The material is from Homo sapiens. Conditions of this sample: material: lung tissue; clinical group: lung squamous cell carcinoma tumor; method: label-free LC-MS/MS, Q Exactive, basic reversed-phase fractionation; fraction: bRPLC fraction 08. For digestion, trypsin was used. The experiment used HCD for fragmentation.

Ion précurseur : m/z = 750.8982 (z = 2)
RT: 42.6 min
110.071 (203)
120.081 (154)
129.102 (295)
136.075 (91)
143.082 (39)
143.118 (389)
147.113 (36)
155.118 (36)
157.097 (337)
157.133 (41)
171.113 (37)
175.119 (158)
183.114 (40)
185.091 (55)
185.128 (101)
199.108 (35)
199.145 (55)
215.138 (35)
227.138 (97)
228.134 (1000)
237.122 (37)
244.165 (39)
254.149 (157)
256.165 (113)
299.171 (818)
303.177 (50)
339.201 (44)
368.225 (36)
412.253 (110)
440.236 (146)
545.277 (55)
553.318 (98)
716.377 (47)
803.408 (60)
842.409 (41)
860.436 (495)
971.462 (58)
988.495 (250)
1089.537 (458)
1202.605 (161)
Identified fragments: [(110.071, "immonium H"), (129.102, "a1"), (136.075, "immonium Y"), (143.082, "internal AA"), (157.097, "b1"), (157.133, "internal AL-CO"), (175.119, "y1"), (185.128, "internal AL"), (215.138, "internal LT"), (228.134, "b2"), (256.165, "internal AAL"), (299.171, "b3"), (303.177, "y2"), (412.253, "b4"), (440.236, "y3"), (545.277, "y9^2"), (553.318, "y4"), (716.377, "y5"), (803.408, "y6"), (860.436, "y7"), (971.462, "y8-NH3"), (988.495, "y8"), (1089.537, "y9")]
ID: (carb)-LAALTQGSYLHQR
Probability: 99%
Mods: carbamylation on the N-terminus
Monoisotopic mass: 1499.7845 Da
Error: -1.7 ppm
Share of listed intensity explained: 78%
Measured neutral mass: 1499.782 Da